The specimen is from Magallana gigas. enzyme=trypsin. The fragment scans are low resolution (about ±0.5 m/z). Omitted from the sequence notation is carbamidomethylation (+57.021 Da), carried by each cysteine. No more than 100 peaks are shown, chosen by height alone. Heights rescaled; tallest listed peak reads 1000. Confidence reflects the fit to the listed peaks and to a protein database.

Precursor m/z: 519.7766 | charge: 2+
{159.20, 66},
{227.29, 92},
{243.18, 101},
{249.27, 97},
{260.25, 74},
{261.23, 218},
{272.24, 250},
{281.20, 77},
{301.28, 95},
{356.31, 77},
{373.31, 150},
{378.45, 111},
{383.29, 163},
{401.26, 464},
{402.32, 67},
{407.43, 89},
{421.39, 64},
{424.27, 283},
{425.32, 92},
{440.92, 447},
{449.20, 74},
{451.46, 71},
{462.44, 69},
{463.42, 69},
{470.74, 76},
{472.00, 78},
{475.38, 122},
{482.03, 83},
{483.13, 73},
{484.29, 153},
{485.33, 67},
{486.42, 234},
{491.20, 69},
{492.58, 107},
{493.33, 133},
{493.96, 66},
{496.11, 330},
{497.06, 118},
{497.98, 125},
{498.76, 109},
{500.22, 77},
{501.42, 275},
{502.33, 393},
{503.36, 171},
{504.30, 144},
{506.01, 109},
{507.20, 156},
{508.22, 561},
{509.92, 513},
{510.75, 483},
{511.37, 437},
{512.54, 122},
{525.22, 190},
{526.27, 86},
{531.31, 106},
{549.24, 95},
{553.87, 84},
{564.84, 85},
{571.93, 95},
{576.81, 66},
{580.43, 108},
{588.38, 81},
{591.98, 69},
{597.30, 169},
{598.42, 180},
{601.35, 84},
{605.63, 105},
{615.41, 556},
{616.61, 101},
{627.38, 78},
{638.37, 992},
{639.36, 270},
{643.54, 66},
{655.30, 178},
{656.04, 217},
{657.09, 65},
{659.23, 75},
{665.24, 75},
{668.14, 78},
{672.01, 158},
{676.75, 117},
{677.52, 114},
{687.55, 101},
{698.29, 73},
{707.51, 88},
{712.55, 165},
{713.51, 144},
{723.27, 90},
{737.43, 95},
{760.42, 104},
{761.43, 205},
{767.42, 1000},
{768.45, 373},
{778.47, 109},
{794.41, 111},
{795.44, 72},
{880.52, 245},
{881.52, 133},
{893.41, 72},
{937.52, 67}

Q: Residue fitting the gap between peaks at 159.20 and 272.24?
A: The spacing of 113.04 matches leucine or isoleucine (L/I), whose residue mass is 113.08.

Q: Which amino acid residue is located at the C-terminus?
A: It is lysine (K).

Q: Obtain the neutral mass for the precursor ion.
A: A neutral mass of 1037.539 Da follows from (m/z − 1.00728) × 2.

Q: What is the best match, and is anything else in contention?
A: TGLEITYNK, probability 99%

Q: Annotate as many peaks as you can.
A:
m/z 261.23: y2
m/z 424.27: y3
m/z 525.22: y4
m/z 638.37: y5
m/z 767.42: y6
m/z 880.52: y7
m/z 440.92: y7++
m/z 937.52: y8
m/z 159.20: b2
m/z 272.24: b3
m/z 401.26: b4
m/z 615.41: b6
m/z 778.47: b7
m/z 243.18: y2-H2O
m/z 383.29: b4-H2O
m/z 760.42: b7-H2O
m/z 402.32: b4 M+1
m/z 425.32: y3 M+1
m/z 526.27: y4 M+1
m/z 616.61: b6 M+1
m/z 639.36: y5 M+1
m/z 768.45: y6 M+1
m/z 881.52: y7 M+1

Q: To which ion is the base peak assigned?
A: m/z: 767.42 | Ion: y6 | Description: the last 6 residues (EITYNK), charge 1+

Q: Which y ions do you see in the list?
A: y2, y3, y4, y5, y6, y7 and y8.

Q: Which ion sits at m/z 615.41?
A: m/z 615.41 = b6; the first 6 residues (TGLEIT), charge 1+.